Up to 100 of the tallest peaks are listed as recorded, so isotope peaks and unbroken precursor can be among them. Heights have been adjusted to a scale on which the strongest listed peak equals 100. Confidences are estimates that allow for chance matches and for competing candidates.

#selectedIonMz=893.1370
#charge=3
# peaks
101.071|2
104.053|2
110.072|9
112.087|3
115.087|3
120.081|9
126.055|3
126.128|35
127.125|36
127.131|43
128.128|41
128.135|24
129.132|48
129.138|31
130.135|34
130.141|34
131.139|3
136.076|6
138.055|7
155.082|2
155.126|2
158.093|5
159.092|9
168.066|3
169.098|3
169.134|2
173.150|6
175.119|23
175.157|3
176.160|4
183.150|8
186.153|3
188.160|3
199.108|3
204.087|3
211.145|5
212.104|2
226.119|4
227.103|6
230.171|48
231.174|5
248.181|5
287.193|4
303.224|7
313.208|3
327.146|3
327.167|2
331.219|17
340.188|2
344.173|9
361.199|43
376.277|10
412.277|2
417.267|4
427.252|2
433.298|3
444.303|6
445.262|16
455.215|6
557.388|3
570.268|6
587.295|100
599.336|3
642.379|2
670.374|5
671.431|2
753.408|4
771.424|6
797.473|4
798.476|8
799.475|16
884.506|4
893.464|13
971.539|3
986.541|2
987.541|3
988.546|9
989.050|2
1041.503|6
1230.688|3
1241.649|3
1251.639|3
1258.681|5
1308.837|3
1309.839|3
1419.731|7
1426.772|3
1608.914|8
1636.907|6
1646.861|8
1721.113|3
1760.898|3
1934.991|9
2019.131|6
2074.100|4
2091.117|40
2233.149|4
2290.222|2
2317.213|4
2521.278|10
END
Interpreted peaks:
175.119	y1 +R
361.199	y2 +W
587.295	y4 +PE
1041.503	y8
1251.639	y10 +PI
1419.731	y12 +PA
2233.149	y20
331.219	b1 +[TMT6plex]-T
445.262	b2 +N
599.336	b4 +PG
670.374	b5 +A
771.424	b6 +T
884.506	b7 +L
971.539	b8 +S
1258.681	b10 +MR
1426.772	b12 +PA
1636.907	b14 +PI
988.546	b17++ +PIE
2091.117	b18 +D
2317.213	b20 +PE
158.093	y1-NH3
344.173	y2-NH3
570.268	y4-NH3
427.252	b2-H2O
753.408	b6-H2O
1241.649	b10-NH3
2074.100	b18-NH3
303.224	a1
417.267	a2
642.379	a5
1230.688	a10
1608.914	a14
155.082	PG internal
169.098	PA internal
183.150	PI-CO internal
199.108	PE-CO internal
211.145	PI internal
212.104	NP internal
226.119	PGA internal
227.103	PE internal
327.167	PGAT internal
340.188	PIE internal
455.215	PIED internal
104.053	imm(M)
112.087	imm(R-NH3)
159.092	imm(W)
230.171	intact tag
126.128	reporter
127.125	reporter
127.131	reporter
128.128	reporter
128.135	reporter
129.132	reporter
129.138	reporter
130.135	reporter
130.141	reporter
131.139	reporter
231.174	intact tag isotope
989.050	b17++ isotope
Possible identities:
1. [TMT6plex]-TNPGATLSMRPAPIPIEDPEWR, probability 0.99
Chemical formula: C116[13C]4H190N31[15N]O35S; Theoretical neutral mass: 2676.3897 Da; Mass error: -0.2 ppm; Backbone bonds with an ion: 14 of 21; Neutral mass: 2676.389 Da; Residues whose order the peaks leave open: P3-G4, M9-R10, P11-A12, P13-I14, P15-E17, P19-E20

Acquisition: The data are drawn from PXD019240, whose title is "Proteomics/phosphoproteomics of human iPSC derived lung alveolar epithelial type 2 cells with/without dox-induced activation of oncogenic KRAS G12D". The origin of the sample is Homo sapiens. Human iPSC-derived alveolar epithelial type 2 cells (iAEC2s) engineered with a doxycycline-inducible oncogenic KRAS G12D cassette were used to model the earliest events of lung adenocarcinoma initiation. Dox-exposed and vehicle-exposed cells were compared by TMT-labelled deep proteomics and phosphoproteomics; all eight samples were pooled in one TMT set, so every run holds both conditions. Recorded for this sample: strain: iPSC line with NKX2-1 GFP and SFTPC tdTomato reporters; material: iPSC-derived alveolar epithelial type 2 cells; genotype: doxycycline-inducible KRAS G12D in AAVS1; extract: whole proteome; tmt mix: doxycycline vs vehicle. Digestion: trypsin. The experiment used Q Exactive HF-X as its mass spectrometer. Where isotope peaks gave a fragment's charge, it was converted to its singly charged m/z.